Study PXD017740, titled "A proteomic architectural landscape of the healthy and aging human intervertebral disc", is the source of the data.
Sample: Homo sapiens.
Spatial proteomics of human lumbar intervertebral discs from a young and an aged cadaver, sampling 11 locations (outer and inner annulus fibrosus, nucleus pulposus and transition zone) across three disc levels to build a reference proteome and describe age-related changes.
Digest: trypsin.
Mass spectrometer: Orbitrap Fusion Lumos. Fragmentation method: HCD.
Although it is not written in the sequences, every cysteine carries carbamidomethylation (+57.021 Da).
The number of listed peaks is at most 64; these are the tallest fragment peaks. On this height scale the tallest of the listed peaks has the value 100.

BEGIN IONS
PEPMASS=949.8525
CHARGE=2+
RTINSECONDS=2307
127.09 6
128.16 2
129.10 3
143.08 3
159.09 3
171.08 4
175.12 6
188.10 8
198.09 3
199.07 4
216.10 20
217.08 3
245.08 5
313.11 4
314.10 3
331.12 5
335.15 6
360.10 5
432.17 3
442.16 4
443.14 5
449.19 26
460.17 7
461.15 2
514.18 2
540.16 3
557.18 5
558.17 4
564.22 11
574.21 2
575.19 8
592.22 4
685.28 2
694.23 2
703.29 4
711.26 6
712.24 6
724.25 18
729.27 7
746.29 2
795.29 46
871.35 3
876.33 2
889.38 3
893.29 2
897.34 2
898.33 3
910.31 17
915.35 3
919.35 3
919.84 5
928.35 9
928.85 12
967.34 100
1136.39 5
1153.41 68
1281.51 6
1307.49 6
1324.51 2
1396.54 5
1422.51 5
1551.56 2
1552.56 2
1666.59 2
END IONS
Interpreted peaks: {"y1 +R": 175.12, "y2 +C": 335.15, "y3 +N": 449.19, "y4 +D": 564.22, "y5 +C": 724.25, "y6 +A": 795.29, "y7 +D": 910.31, "y8 +G": 967.34, "y9 +W": 1153.41, "y10 +K(carb)": 1324.51, "b2 +NT": 216.10, "b3 +D": 331.12, "b4 +E": 460.17, "b5 +D": 575.19, "b6 +K(carb)": 746.29, "y3-NH3": 432.17, "y7-NH3": 893.29, "y9-NH3": 1136.39, "y10-NH3": 1307.49, "y11-NH3": 1422.51, "y12-NH3": 1551.56, "y13-NH3": 1666.59, "b2-H2O": 198.09, "b2-NH3": 199.07, "b3-H2O": 313.11, "b3-NH3": 314.10, "b4-H2O": 442.16, "b4-NH3": 443.14, "b5-H2O": 557.18, "b5-NH3": 558.17, "b6-NH3": 729.27, "b7-NH3": 915.35, "a2": 188.10, "int(TD)": 217.08, "int(DE)": 245.08, "int(DED)": 360.10, "int(ACDN)": 461.15, "imm W": 159.09, "y12-NH3 iso1": 1552.56}
Proposed peptide: NTDEDK(carb)WGDACDNCR (confidence 90%)
PTMs: carbamylation on K6; Monoisotopic mass: 1897.6955 Da; Error: -2.7 ppm; Bond coverage: 13 of 14; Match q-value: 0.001; Order taken from the database: N1-T2